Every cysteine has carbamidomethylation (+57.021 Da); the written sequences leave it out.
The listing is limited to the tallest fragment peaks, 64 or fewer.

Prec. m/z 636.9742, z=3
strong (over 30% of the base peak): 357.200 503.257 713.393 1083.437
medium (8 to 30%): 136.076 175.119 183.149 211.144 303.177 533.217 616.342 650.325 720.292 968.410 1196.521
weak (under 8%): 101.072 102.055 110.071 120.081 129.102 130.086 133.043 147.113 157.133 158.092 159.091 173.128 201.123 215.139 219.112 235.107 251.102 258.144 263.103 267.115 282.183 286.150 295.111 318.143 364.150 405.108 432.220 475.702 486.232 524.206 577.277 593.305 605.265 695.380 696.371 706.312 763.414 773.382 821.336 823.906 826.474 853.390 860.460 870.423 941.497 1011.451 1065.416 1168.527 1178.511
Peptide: (+27.99)-AYTGREFDDLPLAEQR
ID confidence: 0.90
Molecular formula: C83H125N23O29
Mass error: -0.3 ppm
Taxon: Mus musculus
Precursor neutral mass: 1907.901 Da
Order taken from the database: A1-Y2, G4-R5
Assigned peaks: {"y1": 175.119, "y2": 303.177, "y3": 432.220, "y4": 503.257, "y5": 616.342, "y6": 713.393, "y6^2": 357.200, "y7": 826.474, "y8": 941.497, "y13^2": 773.382, "y14^2": 823.906, "b2": 263.103, "b3": 364.150, "b5": 577.277, "b6": 706.312, "b7": 853.390, "b8": 968.410, "b9": 1083.437, "b10": 1196.521, "y1-NH3": 158.092, "y2-NH3": 286.150, "y4-NH3": 486.232, "y6-H2O": 695.380, "y6-NH3": 696.371, "b8-H2O^2": 475.702, "b9-H2O": 1065.416, "b9-H2O^2": 533.217, "b10-H2O": 1178.511, "a2": 235.107, "a10": 1168.527, "LP-CO internal": 183.149, "LP internal": 211.144, "PLA internal": 282.183, "Imm-Q": 101.072, "Imm-E": 102.055, "Imm-F": 120.081, "Imm-Y": 136.076}

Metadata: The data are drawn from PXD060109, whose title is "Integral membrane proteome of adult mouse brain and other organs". Sample source (organism): Mus musculus. The sample: genotype: wild type; material: skeletal muscle; extract: integral membrane fraction (carbonate-extracted); time: adult. Digestion was done with trypsin.